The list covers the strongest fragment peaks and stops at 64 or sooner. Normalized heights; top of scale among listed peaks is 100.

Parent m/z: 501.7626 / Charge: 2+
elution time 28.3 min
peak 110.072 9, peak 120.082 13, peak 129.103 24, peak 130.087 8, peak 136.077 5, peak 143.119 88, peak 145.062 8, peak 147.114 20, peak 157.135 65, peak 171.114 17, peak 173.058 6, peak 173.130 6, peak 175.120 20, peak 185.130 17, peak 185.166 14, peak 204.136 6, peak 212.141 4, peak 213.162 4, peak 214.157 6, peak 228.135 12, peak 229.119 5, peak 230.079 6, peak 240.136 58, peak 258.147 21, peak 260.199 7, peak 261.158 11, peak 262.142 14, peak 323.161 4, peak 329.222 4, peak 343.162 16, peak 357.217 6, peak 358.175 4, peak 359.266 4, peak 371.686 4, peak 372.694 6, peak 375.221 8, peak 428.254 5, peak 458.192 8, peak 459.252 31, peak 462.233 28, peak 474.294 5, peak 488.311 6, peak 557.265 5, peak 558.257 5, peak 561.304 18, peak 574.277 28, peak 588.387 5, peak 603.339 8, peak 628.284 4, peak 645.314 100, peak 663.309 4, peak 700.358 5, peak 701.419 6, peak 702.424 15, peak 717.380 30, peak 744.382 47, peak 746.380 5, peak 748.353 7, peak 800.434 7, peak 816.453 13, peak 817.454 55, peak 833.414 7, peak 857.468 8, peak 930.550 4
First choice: DGLNDLIDK
How sure: fairly high
Chemical formula: C42H71N11O17
Calculated mass: 1001.5029 Da
Explained intensity: 16%
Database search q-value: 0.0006
Explained peaks:
129.103,y1-H2O+
130.087,y1-NH3+
145.062,a2+
147.114,y1+
173.058,b2+
258.147,a3+
262.142,y2+
357.217,y3-H2O+
375.221,y3+
488.311,y4+
603.339,y5+
700.358,y6-NH3+
717.380,y6+

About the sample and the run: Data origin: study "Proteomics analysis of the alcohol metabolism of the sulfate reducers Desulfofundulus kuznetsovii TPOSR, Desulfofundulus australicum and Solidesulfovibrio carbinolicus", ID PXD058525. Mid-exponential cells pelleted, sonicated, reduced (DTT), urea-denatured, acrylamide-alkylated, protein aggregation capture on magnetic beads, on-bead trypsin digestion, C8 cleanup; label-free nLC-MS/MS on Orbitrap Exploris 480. Experimental condition: material: cells; genotype: wild type; treatment: electron donor: methanol; dose: 20 mM; medium: sulfate basal medium with cobalt and vitamin B12; time: mid-exponential phase. Peptides were produced with trypsin as the protease. Spectra from Orbitrap Exploris 480, fragmentation method HCD.